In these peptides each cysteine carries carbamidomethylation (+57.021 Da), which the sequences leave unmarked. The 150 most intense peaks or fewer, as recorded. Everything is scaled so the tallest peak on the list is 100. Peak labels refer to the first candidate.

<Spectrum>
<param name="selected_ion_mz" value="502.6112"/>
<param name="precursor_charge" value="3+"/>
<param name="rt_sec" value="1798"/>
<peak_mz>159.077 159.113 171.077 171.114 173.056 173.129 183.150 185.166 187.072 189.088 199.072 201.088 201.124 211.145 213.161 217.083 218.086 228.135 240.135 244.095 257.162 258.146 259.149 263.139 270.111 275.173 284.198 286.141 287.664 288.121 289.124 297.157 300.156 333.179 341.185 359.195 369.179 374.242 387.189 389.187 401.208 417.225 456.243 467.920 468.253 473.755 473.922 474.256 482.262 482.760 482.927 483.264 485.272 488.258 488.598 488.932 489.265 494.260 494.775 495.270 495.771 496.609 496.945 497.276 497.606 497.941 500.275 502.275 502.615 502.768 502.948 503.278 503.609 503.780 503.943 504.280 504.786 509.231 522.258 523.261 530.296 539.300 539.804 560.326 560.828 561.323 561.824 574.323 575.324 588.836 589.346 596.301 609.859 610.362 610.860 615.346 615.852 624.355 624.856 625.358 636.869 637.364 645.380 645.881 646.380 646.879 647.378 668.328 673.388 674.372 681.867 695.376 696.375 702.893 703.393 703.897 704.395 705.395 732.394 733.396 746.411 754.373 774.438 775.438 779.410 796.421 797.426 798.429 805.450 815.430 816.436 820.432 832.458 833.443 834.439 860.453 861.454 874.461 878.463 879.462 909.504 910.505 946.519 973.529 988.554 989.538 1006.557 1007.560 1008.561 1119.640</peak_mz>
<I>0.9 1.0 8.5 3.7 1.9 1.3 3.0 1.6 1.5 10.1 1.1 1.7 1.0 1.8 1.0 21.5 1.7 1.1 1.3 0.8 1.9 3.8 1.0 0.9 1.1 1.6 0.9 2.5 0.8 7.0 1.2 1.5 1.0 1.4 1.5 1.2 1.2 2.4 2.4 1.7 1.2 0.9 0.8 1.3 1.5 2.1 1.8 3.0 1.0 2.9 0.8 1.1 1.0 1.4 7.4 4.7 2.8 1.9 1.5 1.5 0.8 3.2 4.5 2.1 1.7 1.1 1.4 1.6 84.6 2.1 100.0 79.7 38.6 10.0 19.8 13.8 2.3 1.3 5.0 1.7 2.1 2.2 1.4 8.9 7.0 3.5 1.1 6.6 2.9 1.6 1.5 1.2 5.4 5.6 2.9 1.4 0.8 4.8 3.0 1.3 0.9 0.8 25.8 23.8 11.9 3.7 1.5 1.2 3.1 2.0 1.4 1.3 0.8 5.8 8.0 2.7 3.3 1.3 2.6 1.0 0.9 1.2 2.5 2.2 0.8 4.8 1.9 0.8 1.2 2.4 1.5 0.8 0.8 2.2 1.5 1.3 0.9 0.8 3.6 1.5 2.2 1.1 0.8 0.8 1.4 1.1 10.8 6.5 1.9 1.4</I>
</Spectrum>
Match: none found
Precursor neutral mass: 1504.812 Da

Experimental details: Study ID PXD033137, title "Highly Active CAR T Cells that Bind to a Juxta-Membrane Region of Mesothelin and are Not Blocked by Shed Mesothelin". The sample was sourced from Homo sapiens. Experimental condition: material: ascites fluid; extract: anti-mesothelin immunoaffinity purified shed mesothelin, trypsin digest; fraction: fraction 3. Cleaved with trypsin. Spectra from Orbitrap Fusion.